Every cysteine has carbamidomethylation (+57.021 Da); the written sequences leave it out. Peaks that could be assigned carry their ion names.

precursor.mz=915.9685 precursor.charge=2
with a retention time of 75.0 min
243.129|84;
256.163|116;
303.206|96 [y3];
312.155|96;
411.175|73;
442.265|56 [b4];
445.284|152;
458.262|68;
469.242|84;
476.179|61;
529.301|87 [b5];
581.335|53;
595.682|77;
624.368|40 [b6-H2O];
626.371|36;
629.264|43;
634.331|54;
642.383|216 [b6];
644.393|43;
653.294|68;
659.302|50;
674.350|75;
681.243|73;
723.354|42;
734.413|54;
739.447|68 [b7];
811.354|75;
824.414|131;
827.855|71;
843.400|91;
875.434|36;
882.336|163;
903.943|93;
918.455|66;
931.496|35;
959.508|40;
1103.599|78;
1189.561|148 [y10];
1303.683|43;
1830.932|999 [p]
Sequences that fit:
  ALKESIPDWMDELGVK	probable, 90%
PTMs: none | Calculated mass: 1829.9233 Da | Mass error: -0.5 ppm | Share of listed intensity explained: 42% | From protein: 16S rRNA (Cytosine967-C5)-methyltransferase (SAMN05444388_102336, A0A1M5J1I5) | Protein positions: 117-132 | Order not fixed by the main ion series: A1-E4, D8-L13, G14-K16

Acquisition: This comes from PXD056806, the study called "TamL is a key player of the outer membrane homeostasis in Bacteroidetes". Origin (species): Flavobacterium johnsoniae. The study asks what the TamA-like lipoprotein TamL does in the Bacteroidota Flavobacterium johnsoniae, using an IPTG-controlled TamL depletion strain. Cells were grown with IPTG (TamL expressed) or without it (TamL depleted), and outer membrane fractions and outer membrane vesicles were compared by label-free proteomics, with lipidomics and pull-downs as further analyses. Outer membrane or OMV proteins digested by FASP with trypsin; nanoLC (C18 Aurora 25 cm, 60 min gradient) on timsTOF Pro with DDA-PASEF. Sample conditions: medium: CYE medium. Enzymatic digestion was performed using trypsin. The instrument was timsTOF Pro.